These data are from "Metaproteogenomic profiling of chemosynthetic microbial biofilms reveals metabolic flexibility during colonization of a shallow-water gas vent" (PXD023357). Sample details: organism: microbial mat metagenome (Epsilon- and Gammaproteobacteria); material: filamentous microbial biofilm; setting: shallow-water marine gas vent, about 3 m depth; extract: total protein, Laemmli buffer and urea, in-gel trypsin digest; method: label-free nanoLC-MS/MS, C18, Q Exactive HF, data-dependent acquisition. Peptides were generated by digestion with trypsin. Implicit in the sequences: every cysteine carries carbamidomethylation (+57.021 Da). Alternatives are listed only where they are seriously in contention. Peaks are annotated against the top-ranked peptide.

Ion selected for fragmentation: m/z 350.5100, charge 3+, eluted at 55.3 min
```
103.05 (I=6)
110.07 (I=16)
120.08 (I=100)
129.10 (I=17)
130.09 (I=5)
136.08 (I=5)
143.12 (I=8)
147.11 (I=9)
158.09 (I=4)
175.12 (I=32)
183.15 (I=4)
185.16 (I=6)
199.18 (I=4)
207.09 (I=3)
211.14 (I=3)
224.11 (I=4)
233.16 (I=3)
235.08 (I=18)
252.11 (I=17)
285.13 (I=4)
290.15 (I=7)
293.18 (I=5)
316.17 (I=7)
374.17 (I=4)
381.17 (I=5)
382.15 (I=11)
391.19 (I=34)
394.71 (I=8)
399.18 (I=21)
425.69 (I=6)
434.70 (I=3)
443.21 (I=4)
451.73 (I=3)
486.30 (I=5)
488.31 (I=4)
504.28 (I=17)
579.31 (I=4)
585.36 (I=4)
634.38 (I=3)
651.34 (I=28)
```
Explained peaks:
m/z 175.12: y1+
m/z 290.15: y2+
m/z 391.19: y3+
m/z 504.28: y4+
m/z 651.34: y5+
m/z 394.71: y6++
m/z 451.73: y7++
m/z 399.18: b3+
m/z 158.09: y1-NH3+
m/z 374.17: y3-NH3+
m/z 443.21: y7-NH3++
m/z 381.17: b3-H2O+
m/z 382.15: b3-NH3+
m/z 224.11: internal-NH-CO
m/z 252.11: internal-NH
m/z 285.13: internal-HF
m/z 110.07: immonium H
m/z 120.08: immonium F
Assignment: FNHFITDR
Conf.: 99%
PTMs: none | Formula: C48H68N14O13 | Calculated monoisotopic mass: 1048.5090 Da | Explained intensity: 71% | Bond coverage: 7 of 7 | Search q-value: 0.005 | Residues the ladder does not order: none